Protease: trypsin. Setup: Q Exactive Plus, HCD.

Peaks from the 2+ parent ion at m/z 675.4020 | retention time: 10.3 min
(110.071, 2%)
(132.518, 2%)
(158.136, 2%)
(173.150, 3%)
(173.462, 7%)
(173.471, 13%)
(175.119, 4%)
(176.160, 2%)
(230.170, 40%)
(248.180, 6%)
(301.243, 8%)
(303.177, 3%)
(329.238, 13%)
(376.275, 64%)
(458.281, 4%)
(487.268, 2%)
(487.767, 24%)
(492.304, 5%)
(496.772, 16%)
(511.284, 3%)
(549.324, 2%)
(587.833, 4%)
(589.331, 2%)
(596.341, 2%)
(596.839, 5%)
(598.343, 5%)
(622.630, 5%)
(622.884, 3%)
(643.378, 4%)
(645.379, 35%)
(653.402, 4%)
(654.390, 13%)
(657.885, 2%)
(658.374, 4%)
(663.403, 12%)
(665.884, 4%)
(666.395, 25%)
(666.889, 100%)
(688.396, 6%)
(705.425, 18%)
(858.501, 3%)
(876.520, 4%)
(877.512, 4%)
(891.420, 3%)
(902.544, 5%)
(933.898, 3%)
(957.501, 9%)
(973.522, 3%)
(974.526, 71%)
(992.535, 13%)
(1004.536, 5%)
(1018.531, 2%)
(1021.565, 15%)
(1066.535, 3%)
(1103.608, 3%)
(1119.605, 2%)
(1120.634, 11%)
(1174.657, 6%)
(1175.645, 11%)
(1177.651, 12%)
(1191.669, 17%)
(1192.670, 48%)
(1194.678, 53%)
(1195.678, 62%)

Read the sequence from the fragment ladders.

The precursor has m/z 675.4020 and charge 2+, which gives a neutral mass of 1348.789 Da.

Reading from the C-terminal end, the y series starts at water plus a proton (19.018):
y1 376.275: +357.257 = K(+229.16)
y ion 645.379: +269.104 = a gap, left open
y ion 858.501: +213.122 = a gap, perhaps G + R, or N + V
y ion 1021.565: +163.064 = Y
Gap between the last y ion and the whole peptide (MH+): 328.23 = V with the terminal +229.16

b ladder (N-terminus first), start = proton (1.007):
b1 329.238: +328.231 = V with the terminal +229.16
b2 492.304: +163.066 = Y
b3 549.324: +57.020 = G
b4 705.425: +156.101 = R
b ion 974.526: +269.101 = a gap, left open
From the final b ion to the full peptide (MH+, water subtracted): 357.26 = K(+229.16)

Together the steps give (tmt)-VYGR{269.101}K(tmt), with each open stretch written as its mass.

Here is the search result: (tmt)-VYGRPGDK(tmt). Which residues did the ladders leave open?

Gap 269.101 -> PGD (269.101)
Calculated mass 1348.787 Da; observed 1348.789 Da.

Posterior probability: 95%
Matched peaks: tag ion (230.170) | a1+ (301.243) | b1+ (329.238) | y1+ (376.275) | b7++ (487.767) | b2+ (492.304) | y7++ (511.284) | b3+ (549.324) | y4+ (645.379) | precursor-H2O++ (666.395) | precursor-NH3++ (666.889) | b4-NH3+ (688.396) | b4+ (705.425) | y6+ (858.501) | b7-NH3+ (957.501) | b7+ (974.526) | y7-NH3+ (1004.536) | y7+ (1021.565)